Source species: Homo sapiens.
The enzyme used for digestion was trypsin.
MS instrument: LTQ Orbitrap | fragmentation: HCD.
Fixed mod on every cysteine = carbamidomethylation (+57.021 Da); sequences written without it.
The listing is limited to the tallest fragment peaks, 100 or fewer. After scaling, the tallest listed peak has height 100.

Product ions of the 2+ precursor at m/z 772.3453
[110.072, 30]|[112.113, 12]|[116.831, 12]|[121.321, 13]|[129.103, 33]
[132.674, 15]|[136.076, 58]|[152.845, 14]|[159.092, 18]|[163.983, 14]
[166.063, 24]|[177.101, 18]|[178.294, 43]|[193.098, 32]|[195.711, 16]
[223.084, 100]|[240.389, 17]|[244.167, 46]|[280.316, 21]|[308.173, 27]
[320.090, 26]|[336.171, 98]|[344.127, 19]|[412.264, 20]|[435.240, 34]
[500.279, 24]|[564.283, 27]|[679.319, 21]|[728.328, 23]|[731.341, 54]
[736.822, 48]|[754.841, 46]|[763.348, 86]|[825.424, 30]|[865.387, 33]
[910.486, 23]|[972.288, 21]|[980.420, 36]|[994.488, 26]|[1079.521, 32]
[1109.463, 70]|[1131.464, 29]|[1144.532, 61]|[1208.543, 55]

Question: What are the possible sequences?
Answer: (fo)-HGIVEDWDLM(ox)ER
Confidence in the match: 85%
Not ruled out: none found

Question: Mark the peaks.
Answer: 679.319 = y5; 1109.463 = y8; 1208.543 = y9; 166.063 = b1; 223.084 = b2; 336.171 = b3; 435.240 = b4; 564.283 = b5; 865.387 = b7; 980.420 = b8; 1144.532 = y9-CH4SO; 308.173 = a3; 763.348 = precursor-H2O++; 110.072 = Imm-H; 159.092 = Imm-W

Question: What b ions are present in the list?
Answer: b1, b2, b3, b4, b5, b7 and b8.

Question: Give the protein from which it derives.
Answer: Actin-related protein 3 (ACTR3, P61158), residues 80 to 91.

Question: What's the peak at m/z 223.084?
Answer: Ion b2 is the peak at m/z 223.084: the first 2 residues (HG), charge 1+.

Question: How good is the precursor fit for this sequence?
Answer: The computed m/z is 772.3459; the error is therefore -0.8 ppm.